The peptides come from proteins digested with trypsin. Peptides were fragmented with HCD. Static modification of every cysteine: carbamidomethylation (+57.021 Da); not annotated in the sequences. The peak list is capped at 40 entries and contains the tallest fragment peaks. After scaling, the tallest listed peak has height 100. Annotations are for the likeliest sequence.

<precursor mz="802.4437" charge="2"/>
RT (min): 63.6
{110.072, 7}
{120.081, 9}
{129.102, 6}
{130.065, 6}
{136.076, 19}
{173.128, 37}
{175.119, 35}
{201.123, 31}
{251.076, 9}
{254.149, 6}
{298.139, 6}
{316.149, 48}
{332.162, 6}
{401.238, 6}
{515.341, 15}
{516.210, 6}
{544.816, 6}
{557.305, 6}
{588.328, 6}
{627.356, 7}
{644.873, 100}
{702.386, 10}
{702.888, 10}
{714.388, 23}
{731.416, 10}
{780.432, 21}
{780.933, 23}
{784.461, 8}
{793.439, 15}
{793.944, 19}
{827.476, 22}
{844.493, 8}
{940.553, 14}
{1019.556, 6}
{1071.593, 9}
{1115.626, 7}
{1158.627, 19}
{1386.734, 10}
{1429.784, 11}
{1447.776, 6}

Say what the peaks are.
175.12 = y1, 515.34 = y4, 731.42 = y6, 844.49 = y7, 544.82 = y9^2, 588.33 = y10^2, 644.87 = y11^2, 702.39 = y12^2, 201.12 = b2, 316.15 = b3, 627.36 = y5-NH3, 714.39 = y6-NH3, 827.48 = y7-NH3, 940.55 = y8-NH3, 1071.59 = y9-NH3, 1158.63 = y10-NH3, 1386.73 = y12-NH3, 298.14 = b3-H2O, 173.13 = a2, 793.44 = p-H2O^2, 332.16 = internal-ISM, 702.89 = y12^2 M+1, 793.94 = p-H2O^2 M+1

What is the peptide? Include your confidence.
TVDISMILSEAIRR (99%)

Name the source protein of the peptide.
Phosphoribosyl pyrophosphate synthase-associated protein 2 (PRPSAP2, O60256), residues 338 to 351.

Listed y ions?
y1, y4, y6, y7, y9, y10, y11 and y12.

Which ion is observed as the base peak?
m/z 644.873 is identified as y11^2, representing the last 11 residues (ISMILSEAIRR), charge 2+.

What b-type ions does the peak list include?
b2 and b3.